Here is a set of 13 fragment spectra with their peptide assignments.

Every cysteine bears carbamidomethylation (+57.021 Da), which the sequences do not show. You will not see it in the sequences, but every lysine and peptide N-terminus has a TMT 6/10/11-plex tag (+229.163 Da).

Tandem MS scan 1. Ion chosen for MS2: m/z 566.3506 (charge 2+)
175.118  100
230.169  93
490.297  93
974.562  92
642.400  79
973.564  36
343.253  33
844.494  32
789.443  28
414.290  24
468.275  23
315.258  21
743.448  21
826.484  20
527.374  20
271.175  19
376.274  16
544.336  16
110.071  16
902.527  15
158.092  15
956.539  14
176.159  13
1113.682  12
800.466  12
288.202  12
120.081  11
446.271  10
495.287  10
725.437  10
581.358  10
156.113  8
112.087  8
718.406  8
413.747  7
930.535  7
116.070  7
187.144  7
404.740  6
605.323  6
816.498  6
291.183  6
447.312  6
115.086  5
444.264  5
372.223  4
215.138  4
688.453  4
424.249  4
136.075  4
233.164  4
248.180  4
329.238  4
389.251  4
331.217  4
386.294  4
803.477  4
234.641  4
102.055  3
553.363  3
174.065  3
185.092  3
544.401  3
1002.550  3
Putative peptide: LALDTTIR [secure]
Chemical formula: C47[13C]4H91N12[15N]O15; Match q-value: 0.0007
Peaks accounted for: 112.087 is immonium R-NH3, 158.092 is y1-NH3, 175.118 is y1, 187.144 is int(TI-CO), 215.138 is int(TI), 230.169 is whole tag, 271.175 is y2-NH3, 288.202 is y2, 315.258 is a1, 343.253 is b1, 372.223 is y3-NH3, 386.294 is a2, 389.251 is y3, 414.290 is b2, 490.297 is y4, 527.374 is b3, 605.323 is y5, 642.400 is b4, 718.406 is y6, 725.437 is b5-H2O, 743.448 is b5, 789.443 is y7, 816.498 is a6, 826.484 is b6-H2O, 844.494 is b6

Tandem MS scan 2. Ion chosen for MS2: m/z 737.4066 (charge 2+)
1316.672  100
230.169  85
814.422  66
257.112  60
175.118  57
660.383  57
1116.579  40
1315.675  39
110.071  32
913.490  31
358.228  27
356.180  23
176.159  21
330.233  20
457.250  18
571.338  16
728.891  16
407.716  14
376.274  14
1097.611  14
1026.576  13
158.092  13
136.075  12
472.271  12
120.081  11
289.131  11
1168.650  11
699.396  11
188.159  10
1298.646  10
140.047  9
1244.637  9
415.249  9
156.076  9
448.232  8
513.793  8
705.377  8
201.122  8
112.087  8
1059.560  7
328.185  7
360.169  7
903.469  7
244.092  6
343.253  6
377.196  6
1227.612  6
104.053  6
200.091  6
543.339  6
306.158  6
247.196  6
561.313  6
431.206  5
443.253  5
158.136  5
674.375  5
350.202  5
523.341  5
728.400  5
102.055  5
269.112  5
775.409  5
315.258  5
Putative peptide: QGGVQDVLAAMR [secure]
Chemical formula: C59[13C]4H109N18[15N]O19S; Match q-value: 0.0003
Peaks accounted for: 104.053 is immonium M, 112.087 is immonium R-NH3, 158.092 is y1-NH3, 175.118 is y1, 230.169 is whole tag, 244.092 is int(QD), 289.131 is y2-NH3, 306.158 is y2, 328.185 is int(DVL), 330.233 is a1, 358.228 is b1, 360.169 is y3-NH3, 377.196 is y3, 415.249 is b2, 431.206 is y4-NH3, 448.232 is y4, 472.271 is b3, 543.339 is a4, 561.313 is y5, 571.338 is b4, 660.383 is y6, 699.396 is b5, 728.400 is parent-H2O++, 728.891 is parent-NH3++, 775.409 is y7, 814.422 is b6, 903.469 is y8, 913.490 is b7, 1026.576 is b8, 1059.560 is y10, 1097.611 is b9, 1116.579 is y11, 1168.650 is b10

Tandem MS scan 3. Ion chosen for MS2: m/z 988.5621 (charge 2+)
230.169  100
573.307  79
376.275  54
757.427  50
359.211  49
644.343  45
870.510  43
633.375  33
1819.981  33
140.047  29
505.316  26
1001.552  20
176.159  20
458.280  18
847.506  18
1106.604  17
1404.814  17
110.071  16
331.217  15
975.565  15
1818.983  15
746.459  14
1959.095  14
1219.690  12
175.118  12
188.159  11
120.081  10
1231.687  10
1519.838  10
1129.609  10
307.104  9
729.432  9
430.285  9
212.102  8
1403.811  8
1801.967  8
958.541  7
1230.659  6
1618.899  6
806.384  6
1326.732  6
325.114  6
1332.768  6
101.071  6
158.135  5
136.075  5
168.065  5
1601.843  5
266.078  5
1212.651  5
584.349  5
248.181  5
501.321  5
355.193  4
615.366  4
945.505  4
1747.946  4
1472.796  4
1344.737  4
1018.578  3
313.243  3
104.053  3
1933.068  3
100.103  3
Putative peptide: EVDALLMQTIQEK [secure]
Chemical formula: C81[13C]8H152N18[15N]2O27S; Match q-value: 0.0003
Peaks accounted for: 101.071 is immonium Q, 104.053 is immonium M, 230.169 is whole tag, 331.217 is a1, 359.211 is b1, 376.275 is y1, 430.285 is a2, 458.280 is b2, 505.316 is y2, 573.307 is b3, 615.366 is y3-H2O, 633.375 is y3, 644.343 is b4, 729.432 is y4-NH3, 746.459 is y4, 757.427 is b5, 847.506 is y5, 870.510 is b6, 958.541 is y6-NH3, 975.565 is y6, 1001.552 is b7, 1106.604 is y7, 1129.609 is b8, 1212.651 is b9-H2O, 1219.690 is y8, 1230.659 is b9, 1332.768 is y9, 1403.811 is y10

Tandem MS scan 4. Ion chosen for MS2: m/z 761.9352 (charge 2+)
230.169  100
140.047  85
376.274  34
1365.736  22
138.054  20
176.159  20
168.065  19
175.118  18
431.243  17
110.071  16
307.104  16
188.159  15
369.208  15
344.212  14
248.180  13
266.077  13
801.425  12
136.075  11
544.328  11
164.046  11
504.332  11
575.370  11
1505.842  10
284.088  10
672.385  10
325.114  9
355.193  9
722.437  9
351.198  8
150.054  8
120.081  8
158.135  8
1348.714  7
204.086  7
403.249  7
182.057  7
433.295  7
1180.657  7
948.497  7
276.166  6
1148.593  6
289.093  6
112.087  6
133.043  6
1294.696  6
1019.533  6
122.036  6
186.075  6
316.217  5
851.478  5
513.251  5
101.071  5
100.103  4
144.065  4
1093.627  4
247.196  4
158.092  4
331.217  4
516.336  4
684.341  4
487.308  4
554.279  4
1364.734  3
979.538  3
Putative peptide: NSLQEFAQK [secure]
Chemical formula: C62[13C]8H113N15[15N]2O20; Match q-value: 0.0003
Peaks accounted for: 101.071 is immonium Q, 120.081 is immonium F, 230.169 is whole tag, 316.217 is a1, 344.212 is b1, 376.274 is y1, 403.249 is a2, 431.243 is b2, 487.308 is y2-NH3, 504.332 is y2, 516.336 is a3, 544.328 is b3, 575.370 is y3, 672.385 is b4, 722.437 is y4, 801.425 is b5, 851.478 is y5, 948.497 is b6, 979.538 is y6, 1019.533 is b7

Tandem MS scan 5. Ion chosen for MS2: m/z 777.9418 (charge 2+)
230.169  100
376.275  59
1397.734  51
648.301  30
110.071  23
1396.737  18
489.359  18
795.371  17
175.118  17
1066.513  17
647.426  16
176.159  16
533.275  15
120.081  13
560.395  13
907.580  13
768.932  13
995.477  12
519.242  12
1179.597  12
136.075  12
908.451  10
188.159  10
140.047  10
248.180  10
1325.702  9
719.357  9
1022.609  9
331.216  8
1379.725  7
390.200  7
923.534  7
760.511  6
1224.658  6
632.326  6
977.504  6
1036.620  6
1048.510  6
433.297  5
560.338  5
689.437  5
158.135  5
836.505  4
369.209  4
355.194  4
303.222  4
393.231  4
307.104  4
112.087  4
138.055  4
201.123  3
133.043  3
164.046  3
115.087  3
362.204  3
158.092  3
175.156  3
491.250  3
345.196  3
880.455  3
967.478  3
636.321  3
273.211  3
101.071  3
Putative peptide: TSDDFISALK [secure]
Chemical formula: C64[13C]8H117N13[15N]2O22; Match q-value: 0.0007
Peaks accounted for: 120.081 is immonium F, 201.123 is int(IS), 230.169 is whole tag, 303.222 is a1, 331.216 is b1, 376.275 is y1, 489.359 is y2, 533.275 is b3, 560.395 is y3, 647.426 is y4, 648.301 is b4, 760.511 is y5, 768.932 is parent-H2O++, 795.371 is b5, 880.455 is a6, 907.580 is y6, 908.451 is b6, 995.477 is b7, 1022.609 is y7, 1048.510 is b8-H2O, 1066.513 is b8, 1179.597 is b9, 1224.658 is y9

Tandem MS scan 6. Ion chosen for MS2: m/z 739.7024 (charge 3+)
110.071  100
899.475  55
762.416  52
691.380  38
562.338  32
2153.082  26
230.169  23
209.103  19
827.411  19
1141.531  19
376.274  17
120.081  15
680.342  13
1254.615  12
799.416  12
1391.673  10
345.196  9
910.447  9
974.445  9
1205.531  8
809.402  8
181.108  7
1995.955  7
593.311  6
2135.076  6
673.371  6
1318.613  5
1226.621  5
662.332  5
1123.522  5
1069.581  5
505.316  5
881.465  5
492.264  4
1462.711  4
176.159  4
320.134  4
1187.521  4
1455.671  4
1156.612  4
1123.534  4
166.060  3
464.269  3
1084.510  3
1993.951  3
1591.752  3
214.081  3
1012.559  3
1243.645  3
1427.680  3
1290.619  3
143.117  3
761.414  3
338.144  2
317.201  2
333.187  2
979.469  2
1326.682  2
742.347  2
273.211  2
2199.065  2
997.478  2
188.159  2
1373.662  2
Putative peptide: DFTSFM(+15.99)SSGIHAEGEK [secure]
Chemical formula: C91[13C]8H151N21[15N]2O32S; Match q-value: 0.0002
Peaks accounted for: 110.071 is immonium H, 120.081 is immonium F, 181.108 is int(HA-CO), 209.103 is int(HA), 230.169 is whole tag, 317.201 is a1, 320.134 is int(HAE-H2O), 338.144 is int(HAE), 345.196 is b1, 376.274 is y1, 464.269 is a2, 492.264 is b2, 505.316 is y2, 562.338 is y3, 593.311 is b3, 662.332 is b4-H2O, 673.371 is y4-H2O, 680.342 is b4, 691.380 is y4, 762.416 is y5, 799.416 is a5, 809.402 is b5-H2O, 827.411 is b5, 881.465 is y6-H2O, 899.475 is y6, 910.447 is b6-CH4SO, 974.445 is b6, 997.478 is b7-CH4SO, 1012.559 is y7, 1069.581 is y8, 1084.510 is b8-CH4SO, 1141.531 is b9-CH4SO, 1156.612 is y9, 1187.521 is b9-H2O, 1205.531 is b9, 1226.621 is y10-NH3, 1243.645 is y10, 1254.615 is b10-CH4SO, 1290.619 is a10, 1318.613 is b10, 1326.682 is y11-CH4SO, 1373.662 is y11-NH3, 1391.673 is b11-CH4SO, 1427.680 is a11, 1455.671 is b11, 1462.711 is b12-CH4SO, 1591.752 is b13-CH4SO

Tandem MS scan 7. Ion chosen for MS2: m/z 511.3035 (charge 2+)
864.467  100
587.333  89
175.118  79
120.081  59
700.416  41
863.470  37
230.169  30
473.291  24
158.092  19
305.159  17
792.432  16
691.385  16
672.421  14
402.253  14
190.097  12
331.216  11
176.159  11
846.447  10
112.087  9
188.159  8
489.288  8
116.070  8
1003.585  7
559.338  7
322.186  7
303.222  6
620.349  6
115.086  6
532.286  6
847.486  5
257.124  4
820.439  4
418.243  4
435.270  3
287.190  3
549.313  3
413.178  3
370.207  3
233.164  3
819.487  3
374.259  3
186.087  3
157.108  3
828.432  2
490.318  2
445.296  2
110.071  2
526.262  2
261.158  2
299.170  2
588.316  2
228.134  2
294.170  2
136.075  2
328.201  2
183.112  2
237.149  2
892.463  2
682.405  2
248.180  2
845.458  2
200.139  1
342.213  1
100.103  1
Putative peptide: TAANLFR [secure]
Chemical formula: C43[13C]4H77N12[15N]O12; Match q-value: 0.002
Peaks accounted for: 112.087 is immonium R-NH3, 120.081 is immonium F, 157.108 is y1-H2O, 158.092 is y1-NH3, 175.118 is y1, 186.087 is int(AN), 200.139 is int(NL-CO), 228.134 is int(NL), 230.169 is whole tag, 233.164 is int(LF-CO), 257.124 is int(AAN), 261.158 is int(LF), 299.170 is int(ANL), 303.222 is a1, 305.159 is y2-NH3, 322.186 is y2, 331.216 is b1, 370.207 is int(AANL), 374.259 is a2, 402.253 is b2, 418.243 is y3-NH3, 435.270 is y3, 445.296 is a3, 473.291 is b3, 532.286 is y4-NH3, 549.313 is y4, 559.338 is a4, 587.333 is b4, 620.349 is y5, 672.421 is a5, 682.405 is b5-H2O, 691.385 is y6, 700.416 is b5, 819.487 is a6, 847.486 is b6

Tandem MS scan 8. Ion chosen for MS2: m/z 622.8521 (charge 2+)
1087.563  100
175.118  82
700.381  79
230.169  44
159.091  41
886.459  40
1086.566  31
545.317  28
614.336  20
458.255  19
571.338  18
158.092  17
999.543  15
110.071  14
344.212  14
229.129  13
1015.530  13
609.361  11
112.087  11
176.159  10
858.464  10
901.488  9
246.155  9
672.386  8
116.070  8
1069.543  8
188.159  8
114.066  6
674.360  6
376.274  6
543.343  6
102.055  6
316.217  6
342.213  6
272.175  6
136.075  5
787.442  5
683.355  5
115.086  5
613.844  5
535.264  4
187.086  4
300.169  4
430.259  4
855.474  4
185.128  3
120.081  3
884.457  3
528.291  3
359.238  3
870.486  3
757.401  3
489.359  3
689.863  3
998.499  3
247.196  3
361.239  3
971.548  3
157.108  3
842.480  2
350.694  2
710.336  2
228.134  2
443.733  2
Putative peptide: NNLEWLAR [secure]
Chemical formula: C53[13C]4H90N15[15N]O15; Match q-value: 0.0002
Peaks accounted for: 102.055 is immonium E, 112.087 is immonium R-NH3, 157.108 is y1-H2O, 158.092 is y1-NH3, 159.091 is immonium W, 175.118 is y1, 185.128 is int(LA), 228.134 is int(NL), 229.129 is y2-NH3, 230.169 is whole tag, 246.155 is y2, 272.175 is int(WL-CO), 300.169 is int(WL), 316.217 is a1, 342.213 is y3-NH3, 344.212 is b1, 359.238 is y3, 430.259 is a2, 458.255 is b2, 528.291 is y4-NH3, 543.343 is a3, 545.317 is y4, 571.338 is b3, 613.844 is parent-H2O++, 614.336 is parent-NH3++, 672.386 is a4, 674.360 is y5, 683.355 is b4-NH3, 700.381 is b4, 787.442 is y6, 858.464 is a5, 884.457 is y7-NH3, 886.459 is b5, 901.488 is y7, 971.548 is a6, 999.543 is b6

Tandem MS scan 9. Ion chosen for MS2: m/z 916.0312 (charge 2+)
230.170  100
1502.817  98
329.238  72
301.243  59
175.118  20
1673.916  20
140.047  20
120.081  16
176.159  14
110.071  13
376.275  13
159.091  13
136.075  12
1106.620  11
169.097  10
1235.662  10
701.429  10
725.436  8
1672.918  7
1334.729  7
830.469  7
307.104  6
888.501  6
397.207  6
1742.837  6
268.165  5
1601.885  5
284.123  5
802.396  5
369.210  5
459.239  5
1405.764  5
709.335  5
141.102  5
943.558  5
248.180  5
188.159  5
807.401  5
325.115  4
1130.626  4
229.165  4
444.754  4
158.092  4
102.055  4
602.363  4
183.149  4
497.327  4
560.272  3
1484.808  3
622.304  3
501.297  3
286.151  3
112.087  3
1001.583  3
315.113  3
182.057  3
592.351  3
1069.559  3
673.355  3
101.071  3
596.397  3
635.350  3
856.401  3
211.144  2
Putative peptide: VPAVEYLEVSVIQR [secure]
Chemical formula: C81[13C]4H140N19[15N]O24; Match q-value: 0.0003
Peaks accounted for: 101.071 is immonium Q, 102.055 is immonium E, 112.087 is immonium R-NH3, 136.075 is immonium Y, 141.102 is int(PA-CO), 158.092 is y1-NH3, 169.097 is int(PA), 175.118 is y1, 230.170 is whole tag, 268.165 is int(PAV), 286.151 is y2-NH3, 301.243 is a1, 329.238 is b1, 397.207 is int(PAVE), 497.327 is b3, 560.272 is int(PAVEY), 596.397 is b4, 602.363 is y5, 673.355 is int(PAVEYL), 701.429 is y6, 725.436 is b5, 830.469 is y7, 888.501 is b6, 943.558 is y8, 1001.583 is b7, 1106.620 is y9, 1130.626 is b8, 1235.662 is y10, 1334.729 is y11, 1405.764 is y12, 1484.808 is y13-H2O, 1502.817 is y13

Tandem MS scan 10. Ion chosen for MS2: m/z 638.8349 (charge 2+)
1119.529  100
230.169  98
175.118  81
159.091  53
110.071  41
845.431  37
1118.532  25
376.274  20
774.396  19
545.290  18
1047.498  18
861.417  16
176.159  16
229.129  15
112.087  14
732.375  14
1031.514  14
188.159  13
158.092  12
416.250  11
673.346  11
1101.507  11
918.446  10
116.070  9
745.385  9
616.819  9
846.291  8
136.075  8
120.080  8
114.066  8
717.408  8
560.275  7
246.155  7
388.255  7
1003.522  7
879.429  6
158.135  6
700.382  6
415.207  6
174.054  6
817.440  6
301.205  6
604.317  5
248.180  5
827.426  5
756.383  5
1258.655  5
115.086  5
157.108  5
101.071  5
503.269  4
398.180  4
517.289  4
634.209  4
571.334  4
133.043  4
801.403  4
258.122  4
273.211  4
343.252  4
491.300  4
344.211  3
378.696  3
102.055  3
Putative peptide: WEQTAWAR [secure]
Chemical formula: C56[13C]4H86N15[15N]O15; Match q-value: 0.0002
Peaks accounted for: 101.071 is immonium Q, 102.055 is immonium E, 112.087 is immonium R-NH3, 157.108 is y1-H2O, 158.092 is y1-NH3, 159.091 is immonium W, 175.118 is y1, 229.129 is y2-NH3, 230.169 is whole tag, 246.155 is y2, 388.255 is a1, 415.207 is y3-NH3, 416.250 is b1, 503.269 is y4, 545.290 is b2, 604.317 is y5, 673.346 is b3, 732.375 is y6, 756.383 is b4-H2O, 774.396 is b4, 817.440 is a5, 827.426 is b5-H2O, 845.431 is b5, 861.417 is y7, 1031.514 is b6

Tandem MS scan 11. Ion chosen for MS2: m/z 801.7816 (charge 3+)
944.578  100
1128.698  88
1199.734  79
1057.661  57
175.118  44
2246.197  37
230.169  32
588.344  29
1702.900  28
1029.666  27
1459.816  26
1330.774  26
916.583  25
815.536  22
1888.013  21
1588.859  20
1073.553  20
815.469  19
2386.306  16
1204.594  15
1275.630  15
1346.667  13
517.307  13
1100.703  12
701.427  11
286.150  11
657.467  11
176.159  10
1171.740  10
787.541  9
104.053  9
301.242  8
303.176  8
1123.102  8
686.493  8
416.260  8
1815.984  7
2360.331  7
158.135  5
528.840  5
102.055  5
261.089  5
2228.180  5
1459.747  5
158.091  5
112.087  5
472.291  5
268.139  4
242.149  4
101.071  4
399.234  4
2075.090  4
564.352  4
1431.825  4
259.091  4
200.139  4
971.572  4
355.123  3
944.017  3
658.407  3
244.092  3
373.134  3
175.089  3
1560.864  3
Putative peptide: VKEEIAAMEENIATLQR [secure]
Chemical formula: C98[13C]8H181N25[15N]2O33S; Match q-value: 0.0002
Peaks accounted for: 101.071 is immonium Q, 102.055 is immonium E, 104.053 is immonium M, 112.087 is immonium R-NH3, 158.091 is y1-NH3, 175.118 is y1, 230.169 is whole tag, 242.149 is int(LQ), 244.092 is int(EN), 259.091 is int(EE), 261.089 is int(ME), 286.150 is y2-NH3, 301.242 is a1, 303.176 is y2, 355.123 is int(EEN-H2O), 373.134 is int(EEN), 399.234 is y3-NH3, 416.260 is y3, 517.307 is y4, 588.344 is y5, 686.493 is b2, 701.427 is y6, 787.541 is a3, 815.469 is y7, 815.536 is b3, 916.583 is a4, 944.017 is b13++, 944.578 is b4, 1029.666 is a5, 1057.661 is b5, 1073.553 is y9, 1100.703 is a6, 1128.698 is b6, 1171.740 is a7, 1199.734 is b7, 1204.594 is y10, 1275.630 is y11, 1330.774 is b8, 1346.667 is y12, 1431.825 is a9, 1459.747 is y13, 1459.816 is b9, 1560.864 is a10, 1588.859 is b10, 1702.900 is b11, 1815.984 is b12, 2075.090 is y16

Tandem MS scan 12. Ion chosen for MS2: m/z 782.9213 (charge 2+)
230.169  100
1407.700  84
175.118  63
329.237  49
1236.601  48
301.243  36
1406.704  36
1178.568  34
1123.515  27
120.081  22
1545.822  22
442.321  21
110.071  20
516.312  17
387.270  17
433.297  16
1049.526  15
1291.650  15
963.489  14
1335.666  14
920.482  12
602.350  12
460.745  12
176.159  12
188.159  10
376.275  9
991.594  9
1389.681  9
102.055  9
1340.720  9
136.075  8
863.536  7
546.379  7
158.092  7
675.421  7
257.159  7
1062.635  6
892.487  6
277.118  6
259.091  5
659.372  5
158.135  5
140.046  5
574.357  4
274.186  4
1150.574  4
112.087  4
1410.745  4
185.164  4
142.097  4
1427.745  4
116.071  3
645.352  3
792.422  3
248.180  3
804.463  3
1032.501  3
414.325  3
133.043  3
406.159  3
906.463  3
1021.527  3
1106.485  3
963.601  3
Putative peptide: VLCGNFEELVR [secure]
Chemical formula: C66[13C]4H114N17[15N]O20S; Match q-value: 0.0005
Peaks accounted for: 102.055 is immonium E, 112.087 is immonium R-NH3, 120.081 is immonium F, 133.043 is immonium C(cam), 158.092 is y1-NH3, 175.118 is y1, 230.169 is whole tag, 257.159 is y2-NH3, 259.091 is int(EE), 274.186 is y2, 277.118 is int(FE), 301.243 is a1, 329.237 is b1, 387.270 is y3, 406.159 is int(FEE), 414.325 is a2, 442.321 is b2, 516.312 is y4, 574.357 is a3, 602.350 is b3, 645.352 is y5, 659.372 is b4, 792.422 is y6, 892.487 is a6, 906.463 is y7, 920.482 is b6, 963.489 is y8, 1021.527 is a7, 1032.501 is b7-NH3, 1049.526 is b7, 1106.485 is y9-NH3, 1123.515 is y9, 1150.574 is a8, 1178.568 is b8, 1236.601 is y10, 1291.650 is b9

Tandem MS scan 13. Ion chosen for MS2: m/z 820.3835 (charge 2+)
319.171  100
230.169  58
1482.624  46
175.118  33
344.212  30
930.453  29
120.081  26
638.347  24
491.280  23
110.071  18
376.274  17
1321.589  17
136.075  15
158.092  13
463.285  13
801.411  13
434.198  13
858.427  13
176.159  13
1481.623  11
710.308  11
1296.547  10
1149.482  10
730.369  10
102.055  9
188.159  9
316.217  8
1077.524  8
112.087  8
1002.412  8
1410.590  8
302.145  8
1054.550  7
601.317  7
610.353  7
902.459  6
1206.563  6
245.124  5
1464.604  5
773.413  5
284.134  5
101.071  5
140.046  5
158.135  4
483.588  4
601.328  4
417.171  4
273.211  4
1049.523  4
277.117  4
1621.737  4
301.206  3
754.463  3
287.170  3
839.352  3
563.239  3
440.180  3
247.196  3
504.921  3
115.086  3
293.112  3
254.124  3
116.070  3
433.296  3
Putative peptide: NFFYEFEDGSR [secure]
Chemical formula: C73[13C]4H103N16[15N]O23; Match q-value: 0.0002
Peaks accounted for: 102.055 is immonium E, 112.087 is immonium R-NH3, 120.081 is immonium F, 136.075 is immonium Y, 158.092 is y1-NH3, 175.118 is y1, 230.169 is whole tag, 245.124 is y2-NH3, 277.117 is int(EF), 293.112 is int(YE), 302.145 is y3-NH3, 316.217 is a1, 319.171 is y3, 344.212 is b1, 417.171 is y4-NH3, 434.198 is y4, 440.180 is int(FYE), 463.285 is a2, 491.280 is b2, 563.239 is y5, 610.353 is a3, 638.347 is b3, 710.308 is y6, 773.413 is a4, 801.411 is b4, 839.352 is y7, 902.459 is a5, 930.453 is b5, 1002.412 is y8, 1049.523 is a6, 1077.524 is b6, 1149.482 is y9, 1206.563 is b7, 1296.547 is y10, 1321.589 is b8

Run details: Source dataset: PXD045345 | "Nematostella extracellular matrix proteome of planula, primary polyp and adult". Taxon: Nematostella vectensis. Digestion of the proteins employed trypsin. Instrument | Q Exactive.